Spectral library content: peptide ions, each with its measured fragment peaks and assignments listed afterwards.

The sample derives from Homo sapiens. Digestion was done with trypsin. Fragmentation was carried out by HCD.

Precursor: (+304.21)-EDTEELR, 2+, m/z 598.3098
* pic 110.071 / 10
* pic 112.087 / 13 [immonium R-NH3]
* pic 115.086 / 5
* pic 116.070 / 12
* pic 156.113 / 9
* pic 158.092 / 19 [y1-NH3]
* pic 175.119 / 87 [y1]
* pic 227.748 / 8
* pic 230.171 / 25
* pic 231.096 / 5 [internal TE]
* pic 232.177 / 8
* pic 233.181 / 13
* pic 271.176 / 19 [y2-NH3]
* pic 288.203 / 95 [y2]
* pic 305.215 / 16 [tag ion]
* pic 360.139 / 6 [internal TEE]
* pic 388.289 / 8
* pic 406.261 / 6 [a1]
* pic 417.246 / 21 [y3]
* pic 434.257 / 13 [b1]
* pic 451.319 / 20
* pic 469.741 / 5
* pic 475.165 / 6 [internal DTEE]
* pic 530.324 / 6
* pic 546.288 / 5 [y4]
* pic 549.285 / 30 [b2]
* pic 550.275 / 6
* pic 552.365 / 15
* pic 632.322 / 5 [b3-H2O]
* pic 645.354 / 13
* pic 647.334 / 100 [y5]
* pic 650.333 / 15 [b3]
* pic 667.395 / 6
* pic 745.341 / 5 [y6-NH3]
* pic 751.379 / 6 [a4]
* pic 762.361 / 19 [y6]
* pic 779.371 / 33 [b4]
* pic 880.421 / 13 [a5]
* pic 892.510 / 8
* pic 908.417 / 42 [b5]
* pic 938.475 / 12
* pic 948.416 / 6
* pic 966.444 / 7
* pic 967.549 / 6
* pic 1016.455 / 7
* pic 1017.440 / 20
* pic 1020.460 / 10
* pic 1021.456 / 18
* pic 1033.472 / 21
* pic 1034.470 / 59
* pic 1034.586 / 9
* pic 1035.465 / 65
* pic 1035.579 / 14
* pic 1036.577 / 23
* pic 1038.482 / 57
* pic 1038.602 / 6
* pic 1039.482 / 64
* pic 1040.484 / 74
* pic 1041.597 / 12
* pic 1062.482 / 6
* pic 1063.464 / 6
* pic 1065.468 / 6
* pic 1066.477 / 6
* pic 1068.484 / 6
Match probability: 99%

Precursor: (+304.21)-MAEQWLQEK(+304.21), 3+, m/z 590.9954
* pic 110.071 / 6
* pic 120.081 / 11
* pic 158.092 / 3
* pic 159.091 / 100 [immonium W]
* pic 168.605 / 3
* pic 183.055 / 4
* pic 187.086 / 4
* pic 199.180 / 5
* pic 215.139 / 13
* pic 225.123 / 5
* pic 227.746 / 6
* pic 227.759 / 5
* pic 230.171 / 10
* pic 233.182 / 5
* pic 242.149 / 3 [internal LQ]
* pic 243.134 / 26
* pic 272.175 / 4
* pic 305.215 / 15 [tag ion]
* pic 319.172 / 4
* pic 345.710 / 11 [y3-H2O++]
* pic 356.218 / 9
* pic 373.183 / 4
* pic 376.255 / 4
* pic 388.289 / 9
* pic 404.284 / 5
* pic 408.262 / 5 [a1]
* pic 418.299 / 12
* pic 436.257 / 23 [b1]
* pic 451.321 / 53 [y1]
* pic 475.739 / 4
* pic 492.219 / 5
* pic 501.220 / 5
* pic 507.293 / 18 [b2]
* pic 519.231 / 7
* pic 531.384 / 10
* pic 548.373 / 6
* pic 549.377 / 6
* pic 562.352 / 8 [y2-H2O]
* pic 564.404 / 5
* pic 565.364 / 11
* pic 580.363 / 31 [y2]
* pic 608.341 / 5 [a3]
* pic 625.539 / 3
* pic 633.397 / 4
* pic 636.336 / 32 [b3]
* pic 644.463 / 6
* pic 653.363 / 8
* pic 673.387 / 4
* pic 690.412 / 6 [y3-H2O]
* pic 691.396 / 15 [y3-NH3]
* pic 694.061 / 3
* pic 708.421 / 26 [y3]
* pic 712.430 / 21
* pic 736.402 / 7 [a4]
* pic 739.361 / 5
* pic 764.393 / 79 [b4]
* pic 786.471 / 6
* pic 825.516 / 5
* pic 922.481 / 8 [a5]
* pic 950.476 / 14 [b5]
* pic 1020.666 / 4
* pic 1021.672 / 6
* pic 1025.656 / 5
* pic 1026.686 / 3
Match probability: 99%

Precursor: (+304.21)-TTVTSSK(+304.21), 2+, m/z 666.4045
* pic 120.473 / 13
* pic 202.839 / 12
* pic 227.744 / 16
* pic 227.756 / 23
* pic 230.171 / 40
* pic 232.178 / 13
* pic 233.181 / 26
* pic 305.215 / 35 [tag ion]
* pic 336.013 / 12
* pic 359.930 / 11
* pic 383.315 / 12
* pic 388.291 / 23
* pic 406.264 / 35 [b1]
* pic 419.232 / 11
* pic 451.319 / 74 [y1]
* pic 452.328 / 11
* pic 507.311 / 43 [b2]
* pic 529.476 / 10
* pic 538.356 / 27 [y2]
* pic 565.361 / 15
* pic 566.297 / 12
* pic 588.369 / 12 [b3-H2O]
* pic 606.381 / 26 [b3]
* pic 625.386 / 27 [y3]
* pic 707.425 / 28 [b4]
* pic 726.432 / 32 [y4]
* pic 743.851 / 12
* pic 808.367 / 33
* pic 838.381 / 16
* pic 897.667 / 14
* pic 911.399 / 24
* pic 926.545 / 30 [y6]
* pic 1110.634 / 13
* pic 1170.667 / 69
* pic 1171.673 / 100
* pic 1173.685 / 18
* pic 1175.672 / 30
Match probability: 99%